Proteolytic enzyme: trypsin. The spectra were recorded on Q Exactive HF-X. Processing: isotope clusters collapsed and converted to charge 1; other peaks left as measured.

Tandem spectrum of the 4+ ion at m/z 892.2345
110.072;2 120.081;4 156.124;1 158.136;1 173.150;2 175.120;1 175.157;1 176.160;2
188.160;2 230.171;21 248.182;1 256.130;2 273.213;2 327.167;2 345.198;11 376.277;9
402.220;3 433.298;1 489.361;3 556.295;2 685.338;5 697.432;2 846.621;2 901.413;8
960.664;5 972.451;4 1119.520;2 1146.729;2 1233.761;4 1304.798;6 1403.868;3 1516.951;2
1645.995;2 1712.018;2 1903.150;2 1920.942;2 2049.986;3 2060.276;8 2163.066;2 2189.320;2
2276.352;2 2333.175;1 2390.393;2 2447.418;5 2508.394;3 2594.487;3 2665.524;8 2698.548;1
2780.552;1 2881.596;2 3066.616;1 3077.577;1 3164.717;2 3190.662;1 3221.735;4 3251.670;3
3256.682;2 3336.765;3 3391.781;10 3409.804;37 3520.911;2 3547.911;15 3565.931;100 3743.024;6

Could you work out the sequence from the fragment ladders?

Converting the precursor at m/z 892.2345 (4+) to neutral mass gives 3564.909 Da.

y series, read from the C-terminus, starting from water plus a proton (19.018):
y1 376.277: +357.259 = K(+229.16)
y2 489.361: +113.084 = L/I
y3 846.621: +357.260 = K(+229.16)
y4 960.664: +114.043 = N
y(n) 1146.729: +186.065 = a gap (could be W, or A + D, or E + G, in either order)
y(n) 1233.761: +87.032 = S
y(n) 1304.798: +71.037 = A
y(n) 1403.868: +99.070 = V
y(n) 1516.951: +113.083 = L/I
y(n) 1645.995: +129.044 = E
y(n) 2060.276: +414.281 = a gap (could be G + K(+229.16), in either order)
y(n) 2189.320: +129.044 = E
y(n) 2276.352: +87.032 = S
y(n) 2390.393: +114.041 = N
y(n) 2447.418: +57.025 = G
y(n) 2594.487: +147.069 = F
y(n) 2665.524: +71.037 = A
y(n) 2780.552: +115.028 = D
y(n) 2881.596: +101.044 = T
y(n) 3164.717: +283.121 = a gap (could be P + W, in either order)
y(n) 3221.735: +57.018 = G
Gap from the last y ion to MH+: 344.18 = D with the terminal +229.16

b series from the N-terminal end, starting value H+ (1.007):
b1 345.198: +344.191 = D with the terminal +229.16
b2 402.220: +57.022 = G
b4 556.295: +154.075 = a gap (could be G + P, in either order)
b5 685.338: +129.043 = E
b7 901.413: +216.075 = a gap (could be D + T, or E + S, in either order)
b8 972.451: +71.038 = A
b9 1119.520: +147.069 = F
b(n) 1920.942: +801.422 = an unresolved gap
b(n) 2049.986: +129.044 = E
b(n) 2163.066: +113.080 = L/I
b(n) 2333.175: +170.109 = a gap (could be A + V, or G + L/I, in either order)
b(n) 3077.577: +744.402 = an unresolved gap
b(n) 3190.662: +113.085 = L/I
What remains between the final b ion and the whole peptide (MH+, less water)? 357.24 = K(+229.16)

Partial sequence: [TMT6plex]-DG[154.075]ETDAFGNSE[414.281]ELVAS[186.065]NK[TMT6plex]LK[TMT6plex]. I and L are not distinguished.

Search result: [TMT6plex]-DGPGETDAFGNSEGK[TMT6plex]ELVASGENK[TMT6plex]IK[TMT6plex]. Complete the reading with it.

154.075 = PG (calculated 154.074)
414.281 = GK[TMT6plex] (calculated 414.279)
186.065 = GE (calculated 186.064)
Whole peptide: calculated 3564.908 Da, measured 3564.909.

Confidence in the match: 0.99
Identified fragments:
376.277 y1 +K[TMT6plex]
489.361 y2 +I
846.621 y3 +K[TMT6plex]
960.664 y4 +N
1146.729 y6 +GE
1233.761 y7 +S
1304.798 y8 +A
1403.868 y9 +V
1516.951 y10 +L
1645.995 y11 +E
2060.276 y13 +GK[TMT6plex]
2189.320 y14 +E
2276.352 y15 +S
2390.393 y16 +N
2447.418 y17 +G
2594.487 y18 +F
2665.524 y19 +A
2780.552 y20 +D
2881.596 y21 +T
3164.717 y24 +PGE
3221.735 y25 +G
345.198 b1 +[TMT6plex]-D
402.220 b2 +G
556.295 b4 +PG
685.338 b5 +E
901.413 b7 +TD
972.451 b8 +A
1119.520 b9 +F
1920.942 b15
2049.986 b16 +E
2163.066 b17 +L
2333.175 b19 +VA
3077.577 b24
3190.662 b25 +I
3565.931 parent
120.081 Imm-F
230.171 whole tag